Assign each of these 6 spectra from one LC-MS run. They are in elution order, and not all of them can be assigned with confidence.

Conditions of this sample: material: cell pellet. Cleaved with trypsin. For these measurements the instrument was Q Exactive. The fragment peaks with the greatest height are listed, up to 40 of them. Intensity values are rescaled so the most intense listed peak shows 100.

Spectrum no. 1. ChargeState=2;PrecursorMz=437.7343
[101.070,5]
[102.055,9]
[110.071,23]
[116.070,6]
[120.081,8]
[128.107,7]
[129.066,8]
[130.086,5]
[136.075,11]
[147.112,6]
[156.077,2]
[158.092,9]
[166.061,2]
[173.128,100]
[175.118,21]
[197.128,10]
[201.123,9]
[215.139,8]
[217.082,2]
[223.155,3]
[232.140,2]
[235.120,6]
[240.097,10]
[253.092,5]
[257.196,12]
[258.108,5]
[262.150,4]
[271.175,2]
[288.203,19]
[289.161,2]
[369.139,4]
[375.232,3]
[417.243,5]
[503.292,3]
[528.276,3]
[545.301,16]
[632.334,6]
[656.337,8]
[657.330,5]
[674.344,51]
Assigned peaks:
y1	175.118
y2	288.203
y3	417.243
y4	545.301
y5	674.344
b2	201.123
y1-NH3	158.092
y2-NH3	271.175
y4-NH3	528.276
y5-H2O	656.337
a2	173.128
int EQ-H2O	240.097
int EQ	258.108
immonium Q	101.070
immonium E	102.055
Candidate peptides:
1. SIEQEIR (prob. 95%)

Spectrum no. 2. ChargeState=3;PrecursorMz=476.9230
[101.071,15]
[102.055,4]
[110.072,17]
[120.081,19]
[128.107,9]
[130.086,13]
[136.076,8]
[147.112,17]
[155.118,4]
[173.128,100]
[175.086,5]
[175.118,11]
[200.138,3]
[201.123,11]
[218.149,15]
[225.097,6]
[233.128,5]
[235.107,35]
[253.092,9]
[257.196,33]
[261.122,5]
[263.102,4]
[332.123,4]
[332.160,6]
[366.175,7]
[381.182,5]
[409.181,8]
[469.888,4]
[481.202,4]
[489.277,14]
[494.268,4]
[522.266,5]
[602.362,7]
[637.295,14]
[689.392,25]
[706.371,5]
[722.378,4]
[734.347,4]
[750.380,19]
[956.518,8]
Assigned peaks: nothing assigned
Candidate peptides: no reliable match

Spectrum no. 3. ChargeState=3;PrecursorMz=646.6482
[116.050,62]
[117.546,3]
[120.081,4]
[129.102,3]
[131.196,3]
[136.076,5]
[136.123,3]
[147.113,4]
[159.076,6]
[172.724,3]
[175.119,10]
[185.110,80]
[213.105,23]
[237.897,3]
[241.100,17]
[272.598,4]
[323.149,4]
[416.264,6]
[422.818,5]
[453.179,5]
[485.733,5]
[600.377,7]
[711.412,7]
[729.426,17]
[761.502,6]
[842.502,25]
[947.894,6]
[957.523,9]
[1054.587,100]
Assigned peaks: nothing assigned
Candidate peptides: unidentified

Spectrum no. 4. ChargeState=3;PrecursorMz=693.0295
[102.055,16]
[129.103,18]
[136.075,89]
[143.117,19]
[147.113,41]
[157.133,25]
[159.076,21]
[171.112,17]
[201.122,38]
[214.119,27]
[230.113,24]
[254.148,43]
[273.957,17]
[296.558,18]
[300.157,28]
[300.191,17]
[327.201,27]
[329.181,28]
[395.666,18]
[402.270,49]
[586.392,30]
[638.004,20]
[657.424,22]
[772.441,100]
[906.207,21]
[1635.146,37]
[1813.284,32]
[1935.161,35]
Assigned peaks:
y1	147.113
y4	402.270
y6	586.392
y7	657.424
y8	772.441
b2	159.076
b4	329.181
y1-H2O	129.103
b3-H2O	254.148
int LG-CO	143.117
int LG	171.112
int SL	201.122
int AAA	214.119
int TQ	230.113
int ALAA	327.201
immonium E	102.055
immonium Y	136.075
Candidate peptides:
1. ASLGIYNTQEDIDALAAALK (prob. 90%)

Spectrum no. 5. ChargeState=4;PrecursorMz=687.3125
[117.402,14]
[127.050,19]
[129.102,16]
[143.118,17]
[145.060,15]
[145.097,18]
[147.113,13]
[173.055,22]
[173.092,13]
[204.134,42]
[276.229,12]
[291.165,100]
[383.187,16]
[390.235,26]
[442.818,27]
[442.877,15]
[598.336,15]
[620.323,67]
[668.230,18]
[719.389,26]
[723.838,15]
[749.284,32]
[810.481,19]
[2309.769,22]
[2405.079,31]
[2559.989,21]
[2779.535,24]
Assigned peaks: nothing assigned
Candidate peptides: none found

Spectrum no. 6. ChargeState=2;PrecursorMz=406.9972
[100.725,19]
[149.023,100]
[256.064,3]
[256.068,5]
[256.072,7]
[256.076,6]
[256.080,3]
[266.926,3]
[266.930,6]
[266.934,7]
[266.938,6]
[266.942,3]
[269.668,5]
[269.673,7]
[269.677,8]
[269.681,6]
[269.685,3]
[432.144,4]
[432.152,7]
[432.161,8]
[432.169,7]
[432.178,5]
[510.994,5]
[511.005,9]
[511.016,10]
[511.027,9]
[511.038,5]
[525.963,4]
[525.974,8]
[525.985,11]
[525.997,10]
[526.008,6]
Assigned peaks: nothing assigned
Candidate peptides: unassigned